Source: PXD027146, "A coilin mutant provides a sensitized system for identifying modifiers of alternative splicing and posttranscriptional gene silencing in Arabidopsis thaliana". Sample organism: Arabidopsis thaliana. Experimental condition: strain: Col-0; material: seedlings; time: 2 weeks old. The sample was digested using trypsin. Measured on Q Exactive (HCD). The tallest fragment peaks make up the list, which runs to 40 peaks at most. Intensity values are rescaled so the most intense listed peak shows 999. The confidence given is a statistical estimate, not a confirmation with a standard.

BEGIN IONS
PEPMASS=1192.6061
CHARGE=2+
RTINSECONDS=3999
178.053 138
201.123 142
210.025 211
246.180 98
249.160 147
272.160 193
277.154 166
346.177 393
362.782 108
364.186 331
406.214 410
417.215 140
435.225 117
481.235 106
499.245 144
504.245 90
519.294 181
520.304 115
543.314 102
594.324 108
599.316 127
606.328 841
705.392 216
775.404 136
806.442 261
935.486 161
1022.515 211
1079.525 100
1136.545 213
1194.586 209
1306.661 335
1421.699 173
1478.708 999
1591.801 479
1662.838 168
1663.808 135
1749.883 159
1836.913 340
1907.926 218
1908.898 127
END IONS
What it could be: {"LYSIASSALGDLGNSETVSLC(+57.02)VK": 0.99}
Mods: carbamidomethylation on C21 | Mass error: +1.5 ppm | Bonds covered: 19 of 22 | Precursor neutral mass: 2383.198 Da | Order not shown by the fragments: L1-Y2, L12-G13, V22-K23
Fragment matches: int SI (201.12), y2 (246.18), a2 (249.16), int SIA (272.16), b2 (277.15), b3-H2O (346.18), b3 (364.19), y3 (406.21), int YSIA (435.23), y4 (519.29), y5 (606.33), y6 (705.39), b8-H2O (775.40), y7 (806.44), y8 (935.49), y9 (1022.52), y10 (1136.55), y12 (1306.66), y13 (1421.70), y14 (1478.71), y15 (1591.80), y16 (1662.84), y17 (1749.88), y18 (1836.91), y19 (1907.93)